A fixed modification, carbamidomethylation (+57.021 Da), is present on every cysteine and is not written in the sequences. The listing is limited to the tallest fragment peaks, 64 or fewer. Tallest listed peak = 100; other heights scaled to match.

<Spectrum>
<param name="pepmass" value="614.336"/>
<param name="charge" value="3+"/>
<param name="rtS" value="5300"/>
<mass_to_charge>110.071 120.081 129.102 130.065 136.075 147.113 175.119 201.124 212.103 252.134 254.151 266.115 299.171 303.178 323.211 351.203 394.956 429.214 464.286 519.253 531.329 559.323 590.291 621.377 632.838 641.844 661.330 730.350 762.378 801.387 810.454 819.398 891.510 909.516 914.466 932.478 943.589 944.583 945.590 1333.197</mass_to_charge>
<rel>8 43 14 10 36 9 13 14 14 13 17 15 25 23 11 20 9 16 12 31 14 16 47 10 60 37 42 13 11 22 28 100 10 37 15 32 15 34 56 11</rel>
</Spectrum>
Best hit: QGLFLPPGVLGTAASEQR
Reliability: firm, 99%
Lower-ranked matches: none
Modified residues: none | Chemical formula: C82H133N23O25 | Explained intensity: 71% | Bonds covered: 11 of 17 | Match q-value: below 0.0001 | From protein: Uncharacterized protein (TGME49_243460, S8FA25) | Residues: 1026-1043 | Species: Toxoplasma gondii
What each peak is: 175.12 (y1), 303.18 (y2), 519.25 (y4), 590.29 (y5), 661.33 (y6), 762.38 (y7), 819.40 (y8), 932.48 (y9), 641.84 (y13^2+), 299.17 (b3), 559.32 (b5), 810.45 (b8), 909.52 (b9), 801.39 (y8-H2O), 914.47 (y9-H2O), 632.84 (y13-H2O^2+), 429.21 (b4-NH3), 891.51 (b9-H2O), 531.33 (a5), 252.13 (PPG internal), 254.15 (PGV internal), 351.20 (PPGV internal), 464.29 (PPGVL internal), 120.08 (imm F)

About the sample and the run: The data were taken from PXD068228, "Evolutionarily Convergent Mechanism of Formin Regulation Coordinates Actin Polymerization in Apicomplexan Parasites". Derived from Toxoplasma gondii ME49. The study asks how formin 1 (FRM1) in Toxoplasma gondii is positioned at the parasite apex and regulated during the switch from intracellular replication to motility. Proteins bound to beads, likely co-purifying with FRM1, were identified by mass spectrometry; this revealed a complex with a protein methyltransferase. Recorded for this sample: strain: ME49; extract: in-gel tryptic digest. Digest: trypsin. Recorded on Orbitrap Eclipse.